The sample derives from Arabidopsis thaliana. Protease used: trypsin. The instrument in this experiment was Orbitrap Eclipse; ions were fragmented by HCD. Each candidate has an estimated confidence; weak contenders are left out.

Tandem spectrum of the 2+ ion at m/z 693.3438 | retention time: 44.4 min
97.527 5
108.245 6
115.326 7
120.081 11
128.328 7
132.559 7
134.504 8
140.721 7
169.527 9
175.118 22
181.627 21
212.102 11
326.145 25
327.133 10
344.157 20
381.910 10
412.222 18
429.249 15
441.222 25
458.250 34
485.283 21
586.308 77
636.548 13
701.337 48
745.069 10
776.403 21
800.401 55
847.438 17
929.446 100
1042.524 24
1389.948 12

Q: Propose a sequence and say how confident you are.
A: AGTNIEVDGAPWR
Est. probability: 99%

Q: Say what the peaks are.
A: 929.446 (y8); 586.308 (y5); 800.401 (y7); 701.337 (y6); 458.250 (y3); 326.145 (b4-H2O); 441.222 (y3-NH3); 1042.524 (y9); 175.118 (y1); 344.157 (b4); 212.102 (b3-H2O); 327.133 (b4-NH3)

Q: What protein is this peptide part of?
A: Elongation factor P (EF-P) family protein (At3g08740, A0A654F590), residues 60 to 72 (not unique: other genes encoding it, 3).

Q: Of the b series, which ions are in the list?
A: b4.

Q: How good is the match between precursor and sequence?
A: The calculated m/z is 693.3440, so the error is -0.3 ppm.